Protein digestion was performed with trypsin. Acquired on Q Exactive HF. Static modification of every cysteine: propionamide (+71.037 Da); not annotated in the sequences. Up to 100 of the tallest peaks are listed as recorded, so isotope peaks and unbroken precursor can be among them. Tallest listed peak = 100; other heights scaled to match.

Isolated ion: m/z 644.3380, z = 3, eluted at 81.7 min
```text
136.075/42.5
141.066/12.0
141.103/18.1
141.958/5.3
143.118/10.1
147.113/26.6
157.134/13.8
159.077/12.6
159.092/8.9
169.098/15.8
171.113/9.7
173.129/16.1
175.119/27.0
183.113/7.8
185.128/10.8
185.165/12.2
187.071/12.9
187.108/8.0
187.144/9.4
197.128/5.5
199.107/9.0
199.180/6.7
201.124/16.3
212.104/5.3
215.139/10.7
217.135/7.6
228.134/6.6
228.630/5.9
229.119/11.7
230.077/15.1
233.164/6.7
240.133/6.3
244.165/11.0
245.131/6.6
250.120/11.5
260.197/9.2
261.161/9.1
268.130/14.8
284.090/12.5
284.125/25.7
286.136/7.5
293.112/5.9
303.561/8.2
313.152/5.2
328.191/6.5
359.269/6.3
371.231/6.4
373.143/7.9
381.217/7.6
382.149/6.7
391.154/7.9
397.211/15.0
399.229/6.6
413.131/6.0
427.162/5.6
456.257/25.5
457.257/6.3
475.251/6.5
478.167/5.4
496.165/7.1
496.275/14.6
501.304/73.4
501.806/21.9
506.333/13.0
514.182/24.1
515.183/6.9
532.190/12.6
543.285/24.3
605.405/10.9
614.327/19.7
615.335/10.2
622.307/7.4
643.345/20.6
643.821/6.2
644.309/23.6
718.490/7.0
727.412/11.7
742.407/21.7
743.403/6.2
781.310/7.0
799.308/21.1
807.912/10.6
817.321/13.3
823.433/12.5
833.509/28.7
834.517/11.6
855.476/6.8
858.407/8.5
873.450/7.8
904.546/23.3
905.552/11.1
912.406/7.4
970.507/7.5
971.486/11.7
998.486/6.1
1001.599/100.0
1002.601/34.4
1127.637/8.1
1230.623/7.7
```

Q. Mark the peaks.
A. y1+ at 147.113, a2+ at 159.077, b2+ at 187.071, y2+ at 260.197, b3-H2O+ at 284.090, int(PAD) at 284.125, y3+ at 359.269, int(IPAD) at 397.211, b4-H2O+ at 413.131, int(DIVF) at 475.251, int(PTSIP) at 496.275, y9++ at 501.304, y9++ isotope at 501.806, y4+ at 506.333, b5-H2O+ at 514.182, b5-H2O+ isotope at 515.183, b5+ at 532.190, y5+ at 605.405, int(PADIVF) at 643.345, y6+ at 718.490, b8-H2O+ at 799.308, b8+ at 817.321, y7+ at 833.509, y7+ isotope at 834.517, y8+ at 904.546, y8+ isotope at 905.552, b9-H2O+ at 912.406, y9+ at 1001.599, y9+ isotope at 1002.601

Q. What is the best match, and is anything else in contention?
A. EGDETPTSIPADIVFVIK
Probability: 0.99
Other candidates: none

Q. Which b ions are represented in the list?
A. b2, b5 and b8.

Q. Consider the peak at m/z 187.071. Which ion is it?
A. The peak at m/z 187.071 is assigned to b2+, which represents the first 2 residues (EG), charge 1+.

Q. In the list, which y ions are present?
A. y1, y2, y3, y4, y5, y6, y7, y8 and y9.

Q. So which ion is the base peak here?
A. Peak at m/z 1001.599, assigned y9+: the last 9 residues (PADIVFVIK), charge 1+.